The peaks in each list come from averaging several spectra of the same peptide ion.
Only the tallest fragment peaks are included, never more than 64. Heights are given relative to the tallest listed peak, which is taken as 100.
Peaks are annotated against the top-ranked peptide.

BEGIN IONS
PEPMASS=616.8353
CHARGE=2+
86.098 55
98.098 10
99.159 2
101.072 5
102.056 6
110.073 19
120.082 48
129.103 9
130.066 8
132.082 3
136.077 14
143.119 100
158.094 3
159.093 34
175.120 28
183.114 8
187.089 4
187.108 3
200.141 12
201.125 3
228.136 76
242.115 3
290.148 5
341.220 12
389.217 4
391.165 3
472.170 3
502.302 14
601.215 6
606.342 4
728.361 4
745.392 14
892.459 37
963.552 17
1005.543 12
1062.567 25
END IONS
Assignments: 175.120 (y1 +R) | 290.148 (y2 +D) | 389.217 (y3 +V) | 502.302 (y4 +L) | 745.392 (y6 +QD) | 892.459 (y7 +F) | 1005.543 (y8 +I) | 1062.567 (y9 +G) | 228.136 (b2 +[+57.0215]-IG) | 341.220 (b3 +I) | 158.094 (y1-NH3) | 728.361 (y6-NH3) | 143.119 (a1) | 200.141 (a2) | 391.165 (int(FQD)) | 86.098 (imm. L/I) | 101.072 (imm. Q) | 120.082 (imm. F)
Putative peptide: [+57.0215]-IGIFQDLVDR - 99%
Mods: carbamidomethylation on the N-terminus
Elemental formula: C55H89N15O17
Theoretical neutral mass: 1231.6561 Da
Share of listed intensity explained: 75%
Cleavages seen: 8 of 9
Protein: RNA chaperone ProQ (proQ, P45577)

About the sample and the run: Species: Escherichia coli. Frag. method: HCD.